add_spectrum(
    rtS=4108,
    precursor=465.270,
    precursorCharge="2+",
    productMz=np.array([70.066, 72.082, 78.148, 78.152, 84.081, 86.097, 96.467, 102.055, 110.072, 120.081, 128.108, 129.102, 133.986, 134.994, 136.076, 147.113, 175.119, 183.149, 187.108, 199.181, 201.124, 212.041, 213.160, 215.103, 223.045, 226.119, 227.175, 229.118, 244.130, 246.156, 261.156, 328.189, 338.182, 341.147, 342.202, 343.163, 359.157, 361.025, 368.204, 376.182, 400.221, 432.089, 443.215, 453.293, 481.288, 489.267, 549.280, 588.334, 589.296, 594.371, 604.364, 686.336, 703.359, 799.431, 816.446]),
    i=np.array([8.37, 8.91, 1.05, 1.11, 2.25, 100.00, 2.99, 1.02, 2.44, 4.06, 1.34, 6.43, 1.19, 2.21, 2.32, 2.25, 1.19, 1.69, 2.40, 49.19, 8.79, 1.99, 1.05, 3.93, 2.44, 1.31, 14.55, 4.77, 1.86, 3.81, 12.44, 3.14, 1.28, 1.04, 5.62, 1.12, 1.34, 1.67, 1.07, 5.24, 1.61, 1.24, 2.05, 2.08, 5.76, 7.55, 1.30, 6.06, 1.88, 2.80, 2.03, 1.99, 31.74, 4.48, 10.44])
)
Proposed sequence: LLDVLDNK, very high, 99%
Chemical formula: C41H72N10O14
Calculated monoisotopic mass: 928.5229 Da
Explained intensity: 81%
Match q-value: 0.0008
Peak identities: 147.113 y1 | 261.156 y2 | 376.182 y3 | 489.267 y4 | 588.334 y5 | 703.359 y6 | 816.446 y7 | 227.175 b2 | 342.202 b3 | 129.102 y1-H2O | 244.130 y2-NH3 | 359.157 y3-NH3 | 686.336 y6-NH3 | 199.181 a2 | 187.108 int. DV-CO | 201.124 int. LD-CO | 213.160 int. VL | 215.103 int. DV | 229.118 int. LD | 328.189 int. LDV | 343.163 int. LDN | 443.215 int. DVLD | 72.082 immonium V | 84.081 immonium K-NH3 | 86.097 immonium L/I

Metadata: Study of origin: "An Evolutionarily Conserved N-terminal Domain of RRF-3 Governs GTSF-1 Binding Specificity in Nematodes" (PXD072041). The study covers Caenorhabditis briggsae and Pristionchus pacificus. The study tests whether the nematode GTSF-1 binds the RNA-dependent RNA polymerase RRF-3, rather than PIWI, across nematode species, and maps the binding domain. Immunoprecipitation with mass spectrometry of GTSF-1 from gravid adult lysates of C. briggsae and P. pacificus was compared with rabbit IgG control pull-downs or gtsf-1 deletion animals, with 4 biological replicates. Recorded for this sample: material: whole animals (gravid adults); genotype: wild type; treatment: IgG control (rabbit IgG); time: adult; extract: immunoprecipitation. Digestion enzyme: trypsin. Measured on Q Exactive Plus (HCD).